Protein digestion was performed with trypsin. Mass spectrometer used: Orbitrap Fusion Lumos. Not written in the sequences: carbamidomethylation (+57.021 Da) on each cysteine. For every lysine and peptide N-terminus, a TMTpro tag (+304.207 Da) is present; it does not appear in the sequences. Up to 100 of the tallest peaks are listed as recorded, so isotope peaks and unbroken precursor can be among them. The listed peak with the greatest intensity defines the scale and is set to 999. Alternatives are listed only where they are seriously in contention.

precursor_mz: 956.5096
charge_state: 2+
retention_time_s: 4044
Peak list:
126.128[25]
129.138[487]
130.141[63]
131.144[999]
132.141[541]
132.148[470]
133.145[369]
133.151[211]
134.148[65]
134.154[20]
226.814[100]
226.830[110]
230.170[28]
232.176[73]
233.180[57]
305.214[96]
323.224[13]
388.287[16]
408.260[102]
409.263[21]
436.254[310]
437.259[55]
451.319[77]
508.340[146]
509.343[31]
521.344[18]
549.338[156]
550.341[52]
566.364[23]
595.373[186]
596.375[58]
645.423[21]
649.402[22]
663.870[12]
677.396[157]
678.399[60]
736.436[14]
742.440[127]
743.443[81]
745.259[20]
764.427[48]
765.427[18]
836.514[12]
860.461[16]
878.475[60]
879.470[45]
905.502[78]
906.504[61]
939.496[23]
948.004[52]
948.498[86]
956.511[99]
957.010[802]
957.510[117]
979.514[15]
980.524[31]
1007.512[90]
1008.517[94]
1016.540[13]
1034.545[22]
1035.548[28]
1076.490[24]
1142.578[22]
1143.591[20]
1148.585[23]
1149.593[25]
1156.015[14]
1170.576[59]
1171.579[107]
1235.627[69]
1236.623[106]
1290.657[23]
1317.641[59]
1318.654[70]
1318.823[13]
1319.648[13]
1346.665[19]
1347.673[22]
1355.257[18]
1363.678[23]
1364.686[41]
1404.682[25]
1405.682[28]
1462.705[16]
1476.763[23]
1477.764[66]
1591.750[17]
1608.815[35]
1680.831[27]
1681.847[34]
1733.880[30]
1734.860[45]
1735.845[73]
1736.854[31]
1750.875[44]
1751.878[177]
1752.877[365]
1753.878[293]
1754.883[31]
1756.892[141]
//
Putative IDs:
- MLQSNEYFSGK	99%
PTMs: only the fixed ones; Formula: C73[13C]14H136N16[15N]4O25S; Calculated mass: 1911.0057 Da; Precursor neutral mass: 1911.005 Da; Residues whose order the peaks leave open: none
Fragment annotation: reporter = 126.128, reporter = 129.138, reporter = 130.141, reporter = 131.144, reporter = 132.141, reporter = 132.148, reporter = 133.145, reporter = 133.151, reporter = 134.148, reporter = 134.154, cleaved tag = 305.214, a(1) = 408.260, a(1) isotope = 409.263, b(1) = 436.254, b(1) isotope = 437.259, y(1) = 451.319, y(2) = 508.340, y(2) isotope = 509.343, a(2) = 521.344, b(2) = 549.338, b(2) isotope = 550.341, y(3) = 595.373, y(3) isotope = 596.375, a(3) = 649.402, b(3) = 677.396, b(3) isotope = 678.399, a(4) = 736.436, y(4) = 742.440, y(4) isotope = 743.443, b(4) = 764.427, b(4) isotope = 765.427, b(5)-H2O = 860.461, b(5) = 878.475, b(5) isotope = 879.470, y(5) = 905.502, y(5) isotope = 906.504, prec-NH3++ = 948.004, prec-NH3++ isotope = 948.498, prec++ = 956.511, a(6) = 979.514, b(6) = 1007.512, b(6) isotope = 1008.517, y(6)-H2O = 1016.540, y(6) = 1034.545, y(6) isotope = 1035.548, a(7) = 1142.578, a(7) isotope = 1143.591, y(7) = 1148.585, y(7) isotope = 1149.593, b(7) = 1170.576, y(8) = 1235.627, b(8) = 1317.641, b(8) isotope = 1318.654, b(8) 2nd isotope = 1319.648, y(9) = 1363.678, b(9) = 1404.682, b(9) isotope = 1405.682, y(10) = 1476.763